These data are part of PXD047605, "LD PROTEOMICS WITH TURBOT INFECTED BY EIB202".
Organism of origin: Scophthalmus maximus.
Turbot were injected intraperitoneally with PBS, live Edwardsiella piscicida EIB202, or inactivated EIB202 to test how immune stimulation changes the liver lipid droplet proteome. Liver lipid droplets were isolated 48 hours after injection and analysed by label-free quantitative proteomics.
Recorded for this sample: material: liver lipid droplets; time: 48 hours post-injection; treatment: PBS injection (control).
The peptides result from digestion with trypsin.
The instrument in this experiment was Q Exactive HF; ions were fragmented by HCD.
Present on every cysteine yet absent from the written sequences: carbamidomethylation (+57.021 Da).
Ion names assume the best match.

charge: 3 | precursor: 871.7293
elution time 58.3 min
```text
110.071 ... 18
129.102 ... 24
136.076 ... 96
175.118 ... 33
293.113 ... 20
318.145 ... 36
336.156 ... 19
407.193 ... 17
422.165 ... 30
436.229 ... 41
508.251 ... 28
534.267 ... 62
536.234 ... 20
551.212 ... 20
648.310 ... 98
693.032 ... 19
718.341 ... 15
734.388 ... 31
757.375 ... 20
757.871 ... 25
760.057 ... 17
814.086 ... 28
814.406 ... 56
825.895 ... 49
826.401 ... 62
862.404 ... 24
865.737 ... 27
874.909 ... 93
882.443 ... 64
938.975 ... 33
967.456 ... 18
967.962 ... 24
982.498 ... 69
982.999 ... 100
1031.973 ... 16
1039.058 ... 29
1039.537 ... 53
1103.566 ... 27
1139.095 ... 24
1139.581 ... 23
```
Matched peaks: 175.12 is y(1), 534.27 is y(4), 734.39 is y(6), 436.23 is y(7)^2, 508.25 is y(9)^2, 874.91 is y(15)^2, 967.46 is y(17)^2, 1031.97 is y(18)^2, 422.17 is b(3), 551.21 is b(4), 865.74 is precursor-H2O^3, 110.07 is immonium H, 136.08 is immonium Y, 967.96 is y(17)^2 isotope
Proposed peptide: [Gln->pyro-Glu]-QFYEEGKPFTCLDGSHSIPFDR [high]
Modified residues: cyclisation to pyroglutamate on the N-terminus
Formula: C118H165N29O37S
Calculated monoisotopic mass: 2612.1642 Da
Error: +0.7 ppm
Explained intensity: 36%
Cleavages seen: 9 of 21
Neutral mass: 2612.166 Da